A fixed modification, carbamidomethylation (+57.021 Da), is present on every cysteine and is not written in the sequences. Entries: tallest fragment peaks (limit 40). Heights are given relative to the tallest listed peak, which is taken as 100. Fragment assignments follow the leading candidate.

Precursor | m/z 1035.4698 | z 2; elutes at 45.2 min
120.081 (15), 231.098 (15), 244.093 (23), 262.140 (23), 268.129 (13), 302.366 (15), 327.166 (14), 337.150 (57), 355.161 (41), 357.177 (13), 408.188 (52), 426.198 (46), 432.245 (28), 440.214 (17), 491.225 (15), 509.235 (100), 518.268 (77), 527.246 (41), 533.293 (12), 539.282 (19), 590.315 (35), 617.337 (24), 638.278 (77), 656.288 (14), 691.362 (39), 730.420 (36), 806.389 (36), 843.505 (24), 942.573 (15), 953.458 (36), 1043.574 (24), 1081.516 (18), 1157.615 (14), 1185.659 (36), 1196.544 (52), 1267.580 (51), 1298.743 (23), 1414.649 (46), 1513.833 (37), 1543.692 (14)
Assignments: 262.140 y2 +DK; 432.245 y4 +GL; 533.293 y5 +T; 590.315 y6 +G; 691.362 y7 +T; 806.389 y8 +D; 953.458 y9 +F; 1081.516 y10 +Q; 1196.544 y11 +D; 1267.580 y12 +A; 1414.649 y13 +F; 1543.692 y14 +E; 268.129 b3 +LN[Ammonia-loss]G; 355.161 b4 +S; 426.198 b5 +A; 527.246 b6 +T; 656.288 b7 +E; 337.150 b4-18; 408.188 b5-18; 509.235 b6-18; 638.278 b7-18; 327.166 a4; 231.098 internal TE; 244.093 internal DQ; 120.081 imm. F
Suggested sequence: LN[Ammonia-loss]GSATEFADQFDTGTGLDK
Match probability: 70%
Alternative assignments: something else, probability 30%
Observed mass: 2068.925 Da

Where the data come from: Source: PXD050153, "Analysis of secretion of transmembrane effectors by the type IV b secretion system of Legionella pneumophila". The sample under study is from Legionella pneumophila. The proteins were cleaved with trypsin. The measurements used Q Exactive as the mass spectrometer and HCD for fragmentation.